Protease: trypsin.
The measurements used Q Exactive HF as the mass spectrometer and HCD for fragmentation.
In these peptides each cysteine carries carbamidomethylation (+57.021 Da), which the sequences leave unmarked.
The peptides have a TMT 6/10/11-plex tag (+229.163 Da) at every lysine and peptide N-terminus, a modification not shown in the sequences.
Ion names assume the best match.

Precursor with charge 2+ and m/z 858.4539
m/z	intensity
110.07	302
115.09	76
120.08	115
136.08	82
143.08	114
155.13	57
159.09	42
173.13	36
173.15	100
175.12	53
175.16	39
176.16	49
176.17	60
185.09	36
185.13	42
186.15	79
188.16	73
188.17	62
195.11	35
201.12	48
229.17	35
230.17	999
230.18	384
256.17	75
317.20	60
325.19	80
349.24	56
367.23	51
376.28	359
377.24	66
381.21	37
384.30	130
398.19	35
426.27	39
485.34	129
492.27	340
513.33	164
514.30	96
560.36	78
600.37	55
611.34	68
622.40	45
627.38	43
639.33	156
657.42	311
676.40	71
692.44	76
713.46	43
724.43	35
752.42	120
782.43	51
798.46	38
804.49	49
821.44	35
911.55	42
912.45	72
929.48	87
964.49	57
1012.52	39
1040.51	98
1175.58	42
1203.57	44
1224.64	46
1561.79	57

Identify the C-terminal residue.
Lysine (K)

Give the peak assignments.
y1+ +K = 376.28, y2+ +H = 513.33, y3+ +Y = 676.40, y5+ +CQ = 964.49, y7+ +FL = 1224.64, b1+ +F = 377.24, b2+ +D = 492.27, b3+ +F = 639.33, b4+ +L = 752.42, b5+ +C = 912.45, b6+ +Q = 1040.51, b7+ +Y = 1203.57, a1+ = 349.24, a3+ = 611.34, a4+ = 724.43, a6+ = 1012.52, a7+ = 1175.58, immonium H = 110.07, immonium F = 120.08, immonium Y = 136.08, intact tag = 230.17

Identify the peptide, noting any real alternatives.
1) FDFLCQYHK | 99%